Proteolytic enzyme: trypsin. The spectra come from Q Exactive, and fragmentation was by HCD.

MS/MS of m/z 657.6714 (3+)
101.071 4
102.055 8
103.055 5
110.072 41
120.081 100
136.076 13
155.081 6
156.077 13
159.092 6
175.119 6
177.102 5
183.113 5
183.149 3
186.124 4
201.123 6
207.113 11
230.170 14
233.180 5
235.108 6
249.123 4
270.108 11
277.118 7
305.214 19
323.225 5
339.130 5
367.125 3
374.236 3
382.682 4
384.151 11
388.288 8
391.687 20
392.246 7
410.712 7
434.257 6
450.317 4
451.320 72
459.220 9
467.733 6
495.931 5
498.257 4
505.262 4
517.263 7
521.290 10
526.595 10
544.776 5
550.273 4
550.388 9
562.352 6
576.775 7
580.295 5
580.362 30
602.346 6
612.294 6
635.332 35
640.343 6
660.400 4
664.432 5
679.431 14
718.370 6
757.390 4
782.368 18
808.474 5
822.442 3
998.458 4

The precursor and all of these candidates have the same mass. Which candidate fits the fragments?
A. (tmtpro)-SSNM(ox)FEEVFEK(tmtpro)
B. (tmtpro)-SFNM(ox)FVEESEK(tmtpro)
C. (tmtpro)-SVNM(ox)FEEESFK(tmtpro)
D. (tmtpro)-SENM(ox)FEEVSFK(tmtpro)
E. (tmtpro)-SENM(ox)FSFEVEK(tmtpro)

The answer is E. b and y ions matched: 3 for A, 3 for B, 2 for C, 5 for D and 8 for E.

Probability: 0.99
Peak assignments: imm(E) 102.055, imm(F) 120.081, internal FS-CO 207.113, internal FS 235.108, internal FE-CO 249.123, internal FE 277.118, tag ion 305.214, b(1) 392.246, y(1) 451.320, b(2) 521.290, y(2)-H2O 562.352, y(2) 580.362, b(3) 635.332, y(3) 679.431, b(4)-CH4SO 718.370, b(4) 782.368, y(4) 808.474, b(6)-H2O 998.458